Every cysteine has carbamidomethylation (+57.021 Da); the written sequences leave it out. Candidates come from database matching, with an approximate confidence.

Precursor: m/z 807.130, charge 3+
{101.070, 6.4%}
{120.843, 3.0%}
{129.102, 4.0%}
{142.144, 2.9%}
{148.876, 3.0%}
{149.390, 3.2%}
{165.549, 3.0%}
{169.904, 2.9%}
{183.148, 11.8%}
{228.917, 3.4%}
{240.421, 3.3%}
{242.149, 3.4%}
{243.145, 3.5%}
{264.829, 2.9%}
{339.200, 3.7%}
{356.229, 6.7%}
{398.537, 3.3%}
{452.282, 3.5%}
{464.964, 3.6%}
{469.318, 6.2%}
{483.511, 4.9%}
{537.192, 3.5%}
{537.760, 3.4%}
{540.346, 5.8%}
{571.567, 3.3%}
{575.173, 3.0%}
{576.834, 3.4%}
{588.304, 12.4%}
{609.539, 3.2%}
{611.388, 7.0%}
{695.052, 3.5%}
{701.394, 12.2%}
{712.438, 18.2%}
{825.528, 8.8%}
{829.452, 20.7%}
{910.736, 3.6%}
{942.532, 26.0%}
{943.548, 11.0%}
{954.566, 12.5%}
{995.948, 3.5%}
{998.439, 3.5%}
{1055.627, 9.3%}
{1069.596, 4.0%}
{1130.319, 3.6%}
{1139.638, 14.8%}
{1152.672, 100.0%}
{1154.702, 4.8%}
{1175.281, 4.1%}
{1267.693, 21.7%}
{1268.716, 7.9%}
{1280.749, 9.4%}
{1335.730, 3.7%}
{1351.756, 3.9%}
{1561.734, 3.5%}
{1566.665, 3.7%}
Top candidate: NKIIAATIENAQPILQIDNARL 99%
Modifications: none
Molecular formula: C106H183N31O33
Theoretical neutral mass: 2418.3595 Da
Share of listed intensity explained: 71%
Bonds covered: 16 of 21
Organism: Homo sapiens
Precursor neutral mass: 2418.368 Da
Stretches of unproven order: N1-K2, D18-L22
Matched peaks:
- immonium Q, 101.070
- internal-LQ, 242.149
- b2, 243.145
- b3-17, 339.200
- b3, 356.229
- b4-17, 452.282
- b4, 469.318
- b5, 540.346
- y10^2, 576.834
- y5, 588.304
- b6, 611.388
- y6, 701.394
- b7, 712.438
- b8, 825.528
- y7, 829.452
- y8, 942.532
- b9, 954.566
- y9, 1055.627
- b11, 1139.638
- y10, 1152.672
- b12, 1267.693
- y11, 1280.749
- y12, 1351.756

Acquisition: Derived from Homo sapiens. MS/MS fragmentation: HCD.